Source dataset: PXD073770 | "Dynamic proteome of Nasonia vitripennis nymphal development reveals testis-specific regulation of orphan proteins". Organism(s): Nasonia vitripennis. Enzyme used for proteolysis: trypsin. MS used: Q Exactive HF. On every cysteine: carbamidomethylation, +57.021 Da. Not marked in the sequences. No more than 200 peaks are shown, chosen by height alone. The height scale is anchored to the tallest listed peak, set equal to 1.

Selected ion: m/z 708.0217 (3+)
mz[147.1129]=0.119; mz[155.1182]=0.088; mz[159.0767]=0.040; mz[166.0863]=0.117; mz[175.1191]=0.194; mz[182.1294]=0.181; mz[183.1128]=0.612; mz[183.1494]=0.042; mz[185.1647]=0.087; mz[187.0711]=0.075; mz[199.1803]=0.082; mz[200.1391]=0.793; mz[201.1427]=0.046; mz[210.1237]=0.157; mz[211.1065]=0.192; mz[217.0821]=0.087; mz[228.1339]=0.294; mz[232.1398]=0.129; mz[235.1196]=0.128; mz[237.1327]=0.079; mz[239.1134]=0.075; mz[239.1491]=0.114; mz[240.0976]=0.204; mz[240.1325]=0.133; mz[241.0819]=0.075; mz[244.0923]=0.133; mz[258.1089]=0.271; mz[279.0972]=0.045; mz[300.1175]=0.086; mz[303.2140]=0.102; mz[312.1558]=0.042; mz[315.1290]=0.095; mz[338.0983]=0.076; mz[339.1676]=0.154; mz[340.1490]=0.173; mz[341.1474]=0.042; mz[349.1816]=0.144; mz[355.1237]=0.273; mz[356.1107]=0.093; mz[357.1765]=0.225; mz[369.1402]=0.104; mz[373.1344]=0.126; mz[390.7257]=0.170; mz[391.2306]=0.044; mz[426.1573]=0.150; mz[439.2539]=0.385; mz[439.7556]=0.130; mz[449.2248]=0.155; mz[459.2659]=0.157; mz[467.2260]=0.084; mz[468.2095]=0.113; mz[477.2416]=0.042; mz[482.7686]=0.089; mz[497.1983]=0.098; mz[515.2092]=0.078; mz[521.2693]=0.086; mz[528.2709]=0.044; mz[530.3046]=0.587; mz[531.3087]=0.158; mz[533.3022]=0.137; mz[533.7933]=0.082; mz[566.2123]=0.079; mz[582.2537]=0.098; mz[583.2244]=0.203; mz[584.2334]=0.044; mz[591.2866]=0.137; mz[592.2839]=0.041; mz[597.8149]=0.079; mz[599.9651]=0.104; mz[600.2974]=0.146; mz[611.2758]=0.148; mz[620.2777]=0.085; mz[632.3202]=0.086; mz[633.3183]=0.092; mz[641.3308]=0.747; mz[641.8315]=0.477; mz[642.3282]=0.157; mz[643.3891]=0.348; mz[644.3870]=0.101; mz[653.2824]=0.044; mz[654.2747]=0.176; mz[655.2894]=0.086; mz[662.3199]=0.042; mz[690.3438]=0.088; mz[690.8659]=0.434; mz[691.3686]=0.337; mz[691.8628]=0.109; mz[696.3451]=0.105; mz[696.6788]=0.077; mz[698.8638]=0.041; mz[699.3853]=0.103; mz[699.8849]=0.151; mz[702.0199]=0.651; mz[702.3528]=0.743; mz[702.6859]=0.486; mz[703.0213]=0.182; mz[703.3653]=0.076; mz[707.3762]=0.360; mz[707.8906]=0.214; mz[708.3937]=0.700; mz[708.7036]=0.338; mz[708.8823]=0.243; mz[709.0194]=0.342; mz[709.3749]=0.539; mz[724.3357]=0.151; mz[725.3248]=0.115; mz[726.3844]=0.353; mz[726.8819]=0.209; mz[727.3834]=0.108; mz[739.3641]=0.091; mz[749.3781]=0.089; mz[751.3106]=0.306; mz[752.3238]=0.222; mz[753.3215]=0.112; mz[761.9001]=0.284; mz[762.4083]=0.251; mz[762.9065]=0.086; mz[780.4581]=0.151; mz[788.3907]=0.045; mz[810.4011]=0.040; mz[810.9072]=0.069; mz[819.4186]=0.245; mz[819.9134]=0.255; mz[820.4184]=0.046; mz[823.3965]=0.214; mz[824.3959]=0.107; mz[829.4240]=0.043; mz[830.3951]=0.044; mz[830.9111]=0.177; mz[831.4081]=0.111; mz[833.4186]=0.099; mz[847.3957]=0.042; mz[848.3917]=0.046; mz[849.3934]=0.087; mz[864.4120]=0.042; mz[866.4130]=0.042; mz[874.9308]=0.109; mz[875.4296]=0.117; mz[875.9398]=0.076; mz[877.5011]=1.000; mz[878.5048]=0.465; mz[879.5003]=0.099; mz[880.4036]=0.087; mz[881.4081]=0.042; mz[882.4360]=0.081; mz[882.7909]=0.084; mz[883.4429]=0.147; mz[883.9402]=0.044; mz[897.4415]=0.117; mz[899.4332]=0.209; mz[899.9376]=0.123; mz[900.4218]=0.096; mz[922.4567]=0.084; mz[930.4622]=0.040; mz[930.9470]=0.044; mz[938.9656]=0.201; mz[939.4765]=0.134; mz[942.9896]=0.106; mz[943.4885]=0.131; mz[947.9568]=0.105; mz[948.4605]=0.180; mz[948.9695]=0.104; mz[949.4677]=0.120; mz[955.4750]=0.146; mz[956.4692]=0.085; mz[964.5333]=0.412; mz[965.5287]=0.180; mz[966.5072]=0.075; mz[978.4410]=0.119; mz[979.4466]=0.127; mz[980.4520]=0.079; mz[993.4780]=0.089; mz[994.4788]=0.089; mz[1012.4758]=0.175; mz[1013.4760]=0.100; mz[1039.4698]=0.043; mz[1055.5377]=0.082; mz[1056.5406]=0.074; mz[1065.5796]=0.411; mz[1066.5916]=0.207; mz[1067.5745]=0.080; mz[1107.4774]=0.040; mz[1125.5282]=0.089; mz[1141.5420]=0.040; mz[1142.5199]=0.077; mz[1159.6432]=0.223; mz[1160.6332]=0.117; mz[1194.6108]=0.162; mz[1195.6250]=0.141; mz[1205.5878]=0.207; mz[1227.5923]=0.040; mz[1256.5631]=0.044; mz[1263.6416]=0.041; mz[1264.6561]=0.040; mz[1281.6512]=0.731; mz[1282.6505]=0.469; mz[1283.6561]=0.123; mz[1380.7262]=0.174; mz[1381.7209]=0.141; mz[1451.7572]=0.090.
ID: QVEQDAAVSETSPHIANIGR (high, 99%)
Calculated monoisotopic mass: 2121.0451 Da; Error: -0.8 ppm; Precursor neutral mass: 2121.043 Da; Order not fixed by the main ion series: Q1-V2, N17-I18
Labelled peaks:
internal DA-CO: 159.0767
y_1+: 175.1191
internal DA: 187.0711
a_2+: 200.1391
a_2+ isotope: 201.1427
b_2-H2O+: 210.1237
b_2-NH3+: 211.1065
internal SE: 217.0821
b_2+: 228.1339
y_2+: 232.1398
internal PH: 235.1196
internal EQ-H2O: 240.0976
internal QD: 244.0923
internal EQ: 258.1089
internal QDA: 315.1290
b_3-H2O+: 339.1676
b_3-NH3+: 340.1490
internal EQD-H2O: 355.1237
b_3+: 357.1765
internal EQD: 373.1344
y_7++: 390.7257
y_7++ isotope: 391.2306
y_8++: 439.2539
y_8++ isotope: 439.7556
y_4+: 459.2659
b_4-H2O+: 467.2260
b_4-NH3+: 468.2095
y_9++: 482.7686
y_5+: 530.3046
y_5+ isotope: 531.3087
b_5-H2O+: 582.2537
y_11++: 597.8149
y_12-H2O++: 632.3202
y_12++: 641.3308
y_12++ isotope: 641.8315
y_12++ 2nd isotope: 642.3282
y_6+: 643.3891
y_6+ isotope: 644.3870
b_6-H2O+: 653.2824
b_6-NH3+: 654.2747
y_13++: 690.8659
y_13++ isotope: 691.3686
precursor-H2O+++: 702.0199
precursor-H2O+++ isotope: 702.3528
precursor-H2O+++ 2nd isotope: 702.6859
precursor-H2O+++ 3rd isotope: 703.0213
y_14++: 726.3844
y_14++ isotope: 726.8819
y_14++ 2nd isotope: 727.3834
y_15++: 761.9001
y_15++ isotope: 762.4083
y_15++ 2nd isotope: 762.9065
y_16-H2O++: 810.4011
y_16-NH3++: 810.9072
y_16++: 819.4186
y_16++ isotope: 819.9134
y_16++ 2nd isotope: 820.4184
b_8-H2O+: 823.3965
b_8-H2O+ isotope: 824.3959
y_17-NH3++: 874.9308
y_17-NH3++ isotope: 875.4296
y_8+: 877.5011
y_8+ isotope: 878.5048
y_8+ 2nd isotope: 879.5003
y_17++: 883.4429
y_17++ isotope: 883.9402
y_18-H2O++: 938.9656
y_18++: 947.9568
y_18++ isotope: 948.4605
y_18++ 2nd isotope: 948.9695
y_18++ 3rd isotope: 949.4677
y_9+: 964.5333
y_9+ isotope: 965.5287
b_10-H2O+: 1039.4698
y_10+: 1065.5796
y_10+ isotope: 1066.5916
y_11+: 1194.6108
y_12-H2O+: 1263.6416
y_12+: 1281.6512
y_12+ isotope: 1282.6505
y_12+ 2nd isotope: 1283.6561
y_13+: 1380.7262
y_13+ isotope: 1381.7209
y_14+: 1451.7572